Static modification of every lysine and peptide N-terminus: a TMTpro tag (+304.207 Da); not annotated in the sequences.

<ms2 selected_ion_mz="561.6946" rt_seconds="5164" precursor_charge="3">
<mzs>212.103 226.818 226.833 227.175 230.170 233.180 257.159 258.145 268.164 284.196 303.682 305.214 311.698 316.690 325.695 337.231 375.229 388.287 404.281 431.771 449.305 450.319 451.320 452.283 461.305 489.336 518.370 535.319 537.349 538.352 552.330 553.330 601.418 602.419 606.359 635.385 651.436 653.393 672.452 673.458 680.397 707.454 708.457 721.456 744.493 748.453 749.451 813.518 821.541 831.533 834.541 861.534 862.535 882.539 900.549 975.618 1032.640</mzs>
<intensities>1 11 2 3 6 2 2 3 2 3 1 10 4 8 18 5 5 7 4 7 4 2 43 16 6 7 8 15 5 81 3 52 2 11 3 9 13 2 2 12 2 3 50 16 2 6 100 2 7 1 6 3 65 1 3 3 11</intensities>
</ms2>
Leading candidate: FTPVLIGISK
P(correct): 99%
PTMs: only the fixed ones
Chemical formula: C68[13C]14H137N13[15N]4O19
Error: -0.5 ppm
Protein: D-alanine--D-alanine ligase (ddl, Q6MQ94)
Location: 37-46
Taxon: Bdellovibrio bacteriovorus
Observed mass: 1682.062 Da
Stretches of unproven order: P3-V4
Annotated peaks: LI internal at 227.175, GIS internal at 258.145, LIG internal at 284.196, intact tag at 305.214, y1 at 451.320, b1 at 452.283, b2-H2O at 535.319, y2 at 538.352, b2 at 553.330, y3 at 651.436, y4 at 708.457, a4 at 721.456, b4 at 749.451, y5 at 821.541, a5 at 834.541, b5 at 862.535, b6 at 975.618, b7 at 1032.640

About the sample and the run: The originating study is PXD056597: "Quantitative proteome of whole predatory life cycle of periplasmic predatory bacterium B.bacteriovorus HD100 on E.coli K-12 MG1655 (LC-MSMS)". The analysed material came from Bdellovibrio bacteriovorus HD100. The sample: strain: HD100 and K-12 MG1655; material: cell pellet; genotype: wild type; medium: Ca/HEPES buffer. The sample was digested using trypsin. Instrument of acquisition: Orbitrap Fusion Lumos.